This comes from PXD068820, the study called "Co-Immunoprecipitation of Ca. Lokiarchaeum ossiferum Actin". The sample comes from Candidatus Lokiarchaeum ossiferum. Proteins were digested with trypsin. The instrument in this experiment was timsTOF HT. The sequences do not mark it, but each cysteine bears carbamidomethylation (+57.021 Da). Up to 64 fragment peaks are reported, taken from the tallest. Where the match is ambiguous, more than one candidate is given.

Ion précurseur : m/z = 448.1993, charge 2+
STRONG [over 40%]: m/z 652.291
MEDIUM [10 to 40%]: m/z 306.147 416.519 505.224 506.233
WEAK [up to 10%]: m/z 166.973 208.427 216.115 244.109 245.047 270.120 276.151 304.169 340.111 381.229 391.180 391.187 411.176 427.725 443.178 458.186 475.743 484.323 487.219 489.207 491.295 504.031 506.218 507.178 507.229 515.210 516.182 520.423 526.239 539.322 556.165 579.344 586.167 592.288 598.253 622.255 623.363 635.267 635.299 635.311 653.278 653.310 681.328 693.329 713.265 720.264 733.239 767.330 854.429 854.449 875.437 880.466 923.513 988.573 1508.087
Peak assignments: 216.12: a_2 | 244.11: b_2 | 276.15: y_2 | 391.18: b_3 | 391.19: y_3 | 411.18: y_6-17^2+ | 487.22: y_4-18 | 505.22: b_4 | 635.27: y_5-17 | 652.29: y_5
Sequence: GWFNDEK
Estimated confidence: 85%
PTMs: none; Molecular formula: C41H54N10O13; Calculated monoisotopic mass: 894.3872 Da; Intensity explained: 38%; Backbone bonds with an ion: 4 of 6; Protein: Tungsten-containing aldehyde ferredoxin oxidoreductase (NEF87_000184, A0ABY6HK49); Species: Candidatus Lokiarchaeum; Precursor neutral mass: 894.384 Da; Order not shown by the fragments: G1-W2, E6-K7